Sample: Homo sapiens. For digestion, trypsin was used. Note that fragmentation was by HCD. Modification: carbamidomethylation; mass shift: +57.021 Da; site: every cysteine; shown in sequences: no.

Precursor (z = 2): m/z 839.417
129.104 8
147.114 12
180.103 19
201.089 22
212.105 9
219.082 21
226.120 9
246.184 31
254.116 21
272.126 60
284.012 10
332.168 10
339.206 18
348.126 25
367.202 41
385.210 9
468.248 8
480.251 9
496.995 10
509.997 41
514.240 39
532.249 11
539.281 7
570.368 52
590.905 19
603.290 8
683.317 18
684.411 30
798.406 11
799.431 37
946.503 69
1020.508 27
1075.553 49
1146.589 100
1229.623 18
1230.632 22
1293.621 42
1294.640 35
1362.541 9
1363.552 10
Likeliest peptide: EAALM[+15.9949]AEFDNPNIVK, probability 0.99
Formula: C73H116N18O25S; Calculated monoisotopic mass: 1676.8080 Da; Explained intensity: 75%; Cleavages seen: 11 of 14; Protein match: Muscle, skeletal receptor tyrosine-protein kinase (MUSK, O15146); Protein positions: 626-640; Species: Homo sapiens; Measured neutral mass: 1676.819 Da; Residues the ladder does not order: E1-A2, P11-I13
Interpreted peaks:
129.104 8 y1-H2O
147.114 12 y1
180.103 19 ?
201.089 22 b2
212.105 9 internal NP
219.082 21 internal M[+15.9949]A
226.120 9 ?
246.184 31 y2
254.116 21 b3-H2O
272.126 60 b3
284.012 10 ?
332.168 10 internal ALM[+15.9949]
339.206 18 ?
348.126 25 internal M[+15.9949]AE
367.202 41 b4-H2O
385.210 9 b4
468.248 8 b5-CH4SO
480.251 9 ?
496.995 10 ?
509.997 41 ?
514.240 39 b5-H2O
532.249 11 b5
539.281 7 ?
570.368 52 y5
590.905 19 ?
603.290 8 b6
683.317 18 ?
684.411 30 y6
798.406 11 ?
799.431 37 y7
946.503 69 y8
1020.508 27 ?
1075.553 49 y9
1146.589 100 y10
1229.623 18 y11-CH4SO
1230.632 22 y11-CH4SO 13C
1293.621 42 y11
1294.640 35 ?
1362.541 9 ?
1363.552 10 ?